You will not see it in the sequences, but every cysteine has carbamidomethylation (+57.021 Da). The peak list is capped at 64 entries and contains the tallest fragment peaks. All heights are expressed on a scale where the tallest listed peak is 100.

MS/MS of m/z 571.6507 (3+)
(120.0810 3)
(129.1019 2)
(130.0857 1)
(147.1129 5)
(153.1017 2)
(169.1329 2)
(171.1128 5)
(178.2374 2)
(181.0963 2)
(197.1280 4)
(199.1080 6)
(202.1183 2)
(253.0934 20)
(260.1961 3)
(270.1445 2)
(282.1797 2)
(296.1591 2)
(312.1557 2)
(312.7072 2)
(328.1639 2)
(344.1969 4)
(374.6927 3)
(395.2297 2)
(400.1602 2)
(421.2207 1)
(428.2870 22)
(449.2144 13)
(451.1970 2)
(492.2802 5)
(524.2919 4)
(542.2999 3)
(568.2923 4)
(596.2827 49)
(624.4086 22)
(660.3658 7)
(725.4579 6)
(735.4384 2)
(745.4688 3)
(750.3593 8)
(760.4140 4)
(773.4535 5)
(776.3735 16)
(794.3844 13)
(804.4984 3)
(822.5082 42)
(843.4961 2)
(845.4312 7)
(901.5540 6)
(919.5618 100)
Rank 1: HDPVFPTPPTPVPALK (secure)
PTMs: none
Formula: C82H125N19O21
Theoretical neutral mass: 1711.9297 Da
Precursor error: +0.3 ppm
Bond coverage: 10 of 15
Organism: Trichoplusia ni
Observed mass: 1711.930 Da
Order not shown by the fragments: H1-D2, P3-V4, P6-T7, P11-V12, P13-A14
Fragment ions: F immonium at 120.08, y1-H2O at 129.10, y1-NH3 at 130.09, y1 at 147.11, PV-CO internal at 169.13, PT-CO internal at 171.11, PT-H2O internal at 181.10, PV internal at 197.13, PT internal at 199.11, b2 at 253.09, y2 at 260.20, PAL internal at 282.18, PTP internal at 296.16, DPV internal at 312.16, y6(2+) at 312.71, PVF internal at 344.20, PTPV internal at 395.23, a4 at 421.22, y4 at 428.29, b4 at 449.21, PPTPV internal at 492.28, PVFPT internal at 542.30, a5 at 568.29, b5 at 596.28, y6 at 624.41, y7 at 725.46, b7-H2O at 776.37, b7 at 794.38, y8-H2O at 804.50, y8 at 822.51, y9-H2O at 901.55, y9 at 919.56

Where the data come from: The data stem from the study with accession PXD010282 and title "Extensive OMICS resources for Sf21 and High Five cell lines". The study's record names Spodoptera frugiperda and Trichoplusia ni. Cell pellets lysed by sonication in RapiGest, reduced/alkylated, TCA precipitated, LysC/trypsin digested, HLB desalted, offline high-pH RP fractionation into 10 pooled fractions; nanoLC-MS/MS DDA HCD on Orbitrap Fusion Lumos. Recorded for this sample: strain: High Five; material: cells; extract: tryptic peptides, high pH reversed-phase prefractionated; method: MaxQuant Andromeda peak list, HCD FTMS. Digestion protease: trypsin. Fragment m/z values are singly charged equivalents where a charge could be assigned, and as recorded otherwise.